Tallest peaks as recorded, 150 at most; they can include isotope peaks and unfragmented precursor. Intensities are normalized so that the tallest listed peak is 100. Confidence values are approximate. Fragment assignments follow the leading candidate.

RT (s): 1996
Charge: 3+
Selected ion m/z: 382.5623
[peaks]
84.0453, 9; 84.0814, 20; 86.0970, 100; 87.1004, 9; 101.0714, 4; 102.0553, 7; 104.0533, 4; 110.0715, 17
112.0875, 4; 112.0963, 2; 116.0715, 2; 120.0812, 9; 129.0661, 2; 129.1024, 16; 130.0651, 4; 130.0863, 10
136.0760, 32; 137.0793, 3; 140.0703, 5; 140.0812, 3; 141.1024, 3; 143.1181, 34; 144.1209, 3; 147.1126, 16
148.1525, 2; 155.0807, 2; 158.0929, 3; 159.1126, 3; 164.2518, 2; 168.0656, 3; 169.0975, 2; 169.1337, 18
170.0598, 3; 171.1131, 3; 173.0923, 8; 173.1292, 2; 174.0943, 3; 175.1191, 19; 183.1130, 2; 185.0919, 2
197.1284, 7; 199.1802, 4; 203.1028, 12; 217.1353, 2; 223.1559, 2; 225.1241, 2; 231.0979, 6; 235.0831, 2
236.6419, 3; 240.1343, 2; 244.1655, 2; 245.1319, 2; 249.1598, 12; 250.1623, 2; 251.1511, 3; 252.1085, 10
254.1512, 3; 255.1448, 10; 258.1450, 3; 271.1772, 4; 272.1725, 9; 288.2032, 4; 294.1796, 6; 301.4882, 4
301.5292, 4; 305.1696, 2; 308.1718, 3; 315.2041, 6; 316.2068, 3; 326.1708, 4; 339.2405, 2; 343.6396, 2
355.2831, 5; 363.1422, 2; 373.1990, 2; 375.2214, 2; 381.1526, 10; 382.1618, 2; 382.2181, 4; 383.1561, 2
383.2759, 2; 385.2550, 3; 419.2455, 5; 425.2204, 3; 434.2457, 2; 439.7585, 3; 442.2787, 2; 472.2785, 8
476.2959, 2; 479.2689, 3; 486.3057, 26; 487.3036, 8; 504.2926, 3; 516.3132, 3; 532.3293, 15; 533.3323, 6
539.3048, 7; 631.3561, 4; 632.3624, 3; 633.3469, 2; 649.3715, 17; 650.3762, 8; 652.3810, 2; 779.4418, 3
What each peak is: 147.11 (y1), 375.22 (y3), 472.28 (y4), 236.64 (y4^2+), 305.17 (y5^2+), 779.44 (y7), 439.76 (y8^2+), 171.11 (b2), 129.10 (y1-H2O), 130.09 (y1-NH3), 258.15 (y2-H2O), 143.12 (a2), 254.15 (internal-PVG), 308.17 (internal-GIH), 326.17 (internal-PVE), 504.29 (internal-PVGIH), 84.05 (imm(E-H2O)), 84.08 (imm(K-NH3)), 86.10 (imm(L/I)), 102.06 (imm(E)), 110.07 (imm(H)), 87.10 (imm(L/I) M+1), 144.12 (a2 M+1)
Sequence: GIPVGIHPVEK (prob. 99%)
PTMs: none | Theoretical neutral mass: 1144.6604 Da | Precursor error: +4.0 ppm | Matched intensity: 40% | Taxon: Streptomyces peucetius | Residues whose order the peaks leave open: G1-I2, G5-I6, V9-E10

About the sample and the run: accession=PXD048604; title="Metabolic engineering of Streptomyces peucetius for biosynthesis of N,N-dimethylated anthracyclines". Organism of origin: Streptomyces peucetius subsp. caesius. Enzymatic digestion was performed using trypsin. Recorded with HCD fragmentation (instrument: Q Exactive HF).